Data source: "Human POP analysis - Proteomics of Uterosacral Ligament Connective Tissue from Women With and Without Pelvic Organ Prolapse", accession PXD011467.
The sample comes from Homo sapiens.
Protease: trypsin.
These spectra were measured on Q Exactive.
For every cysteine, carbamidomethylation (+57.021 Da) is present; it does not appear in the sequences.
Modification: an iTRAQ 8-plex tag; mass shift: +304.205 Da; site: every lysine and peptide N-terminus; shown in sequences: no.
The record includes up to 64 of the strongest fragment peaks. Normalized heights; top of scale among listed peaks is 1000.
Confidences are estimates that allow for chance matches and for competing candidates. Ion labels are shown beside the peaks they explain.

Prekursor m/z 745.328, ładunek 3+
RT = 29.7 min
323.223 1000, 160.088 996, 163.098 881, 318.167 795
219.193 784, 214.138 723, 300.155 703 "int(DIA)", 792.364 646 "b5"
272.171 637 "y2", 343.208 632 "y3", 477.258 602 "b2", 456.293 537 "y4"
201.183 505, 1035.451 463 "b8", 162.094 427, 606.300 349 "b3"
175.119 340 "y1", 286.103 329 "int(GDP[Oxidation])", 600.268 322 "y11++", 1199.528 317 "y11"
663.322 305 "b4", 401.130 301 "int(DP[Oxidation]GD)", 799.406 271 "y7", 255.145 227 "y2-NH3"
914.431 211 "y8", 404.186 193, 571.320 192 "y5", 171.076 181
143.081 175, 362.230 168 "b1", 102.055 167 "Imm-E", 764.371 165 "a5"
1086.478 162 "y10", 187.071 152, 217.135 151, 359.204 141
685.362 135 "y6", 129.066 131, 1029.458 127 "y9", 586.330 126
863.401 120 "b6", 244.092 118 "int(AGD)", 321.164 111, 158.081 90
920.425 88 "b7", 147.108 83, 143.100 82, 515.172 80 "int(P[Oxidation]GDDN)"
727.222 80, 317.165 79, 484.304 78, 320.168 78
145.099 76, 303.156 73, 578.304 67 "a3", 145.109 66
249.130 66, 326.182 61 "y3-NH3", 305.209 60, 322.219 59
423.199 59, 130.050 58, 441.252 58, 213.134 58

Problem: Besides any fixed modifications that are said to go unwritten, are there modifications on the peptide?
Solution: Yes, it is modified: oxidation on P9.

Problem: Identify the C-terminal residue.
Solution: Arginine, i.e. R.

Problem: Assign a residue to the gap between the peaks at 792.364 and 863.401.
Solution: The gap comes to 71.037. The residue that fits is alanine (A), residue mass 71.037.

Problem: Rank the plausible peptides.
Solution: GDEGEAGDP[Oxidation]GDDNNDIAPR (prob. 90%)

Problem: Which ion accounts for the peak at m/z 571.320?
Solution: It is y5 at m/z 571.320: the last 5 residues (DIAPR), charge 1+.

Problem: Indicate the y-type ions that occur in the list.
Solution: y1, y2, y3, y4, y5, y6, y7, y8, y9, y10 and y11.

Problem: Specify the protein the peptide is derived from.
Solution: Collagen alpha-1(VI) chain (COL6A1, P12109), residues 547 to 565.